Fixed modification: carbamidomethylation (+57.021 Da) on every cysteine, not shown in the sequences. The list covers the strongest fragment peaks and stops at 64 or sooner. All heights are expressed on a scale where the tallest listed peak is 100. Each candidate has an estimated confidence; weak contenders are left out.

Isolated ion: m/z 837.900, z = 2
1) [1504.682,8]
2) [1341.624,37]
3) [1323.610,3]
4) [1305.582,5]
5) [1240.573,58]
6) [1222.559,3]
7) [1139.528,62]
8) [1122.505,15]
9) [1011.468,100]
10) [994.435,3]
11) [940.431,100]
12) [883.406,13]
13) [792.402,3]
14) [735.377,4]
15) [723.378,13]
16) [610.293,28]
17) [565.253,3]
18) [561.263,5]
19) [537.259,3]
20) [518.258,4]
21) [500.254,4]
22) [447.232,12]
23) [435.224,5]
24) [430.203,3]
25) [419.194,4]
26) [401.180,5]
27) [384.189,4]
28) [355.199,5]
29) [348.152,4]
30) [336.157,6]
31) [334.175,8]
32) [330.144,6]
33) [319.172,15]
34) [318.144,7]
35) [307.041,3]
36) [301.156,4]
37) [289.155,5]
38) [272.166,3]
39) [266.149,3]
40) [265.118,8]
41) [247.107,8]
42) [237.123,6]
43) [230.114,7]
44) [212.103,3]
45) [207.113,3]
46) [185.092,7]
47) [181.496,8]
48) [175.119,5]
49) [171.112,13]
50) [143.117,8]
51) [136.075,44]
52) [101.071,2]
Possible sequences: {"VAYTTQAGCIYQGSR": "99%"}
Formula: C71H111N21O24S; Theoretical neutral mass: 1673.7832 Da; Explained intensity: 88%; Bonds covered: 12 of 14; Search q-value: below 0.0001; Taxon: Toxoplasma gondii; Measured neutral mass: 1673.785 Da; Residues whose order the peaks leave open: V1-A2, G13-S14
Fragment assignments: 175.119: y1, 319.172: y3, 447.232: y4, 610.293: y5, 723.378: y6, 883.406: y7, 940.431: y8, 1011.468: y9, 1139.528: y10, 1240.573: y11, 1341.624: y12, 1504.682: y13, 171.112: b2, 334.175: b3, 435.224: b4, 430.203: y4-NH3, 994.435: y9-NH3, 1122.505: y10-NH3, 561.263: y10-H2O(2+), 1222.559: y11-H2O, 1323.610: y12-H2O, 518.258: b5-H2O, 143.117: a2, 212.103: internal TQ-H2O, 230.114: internal TQ, 237.123: internal YT-CO, 247.107: internal YT-H2O, 265.118: internal YT, 318.144: internal AYT-H2O, 336.157: internal AYT, 101.071: imm Q, 136.075: imm Y

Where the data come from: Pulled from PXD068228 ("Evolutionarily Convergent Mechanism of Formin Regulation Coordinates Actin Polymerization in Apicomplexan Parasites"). Biological source: Toxoplasma gondii ME49. Conditions of this sample: strain: ME49; extract: in-gel tryptic digest. Peptides were generated by digestion with trypsin. Instrument of acquisition: Orbitrap Eclipse.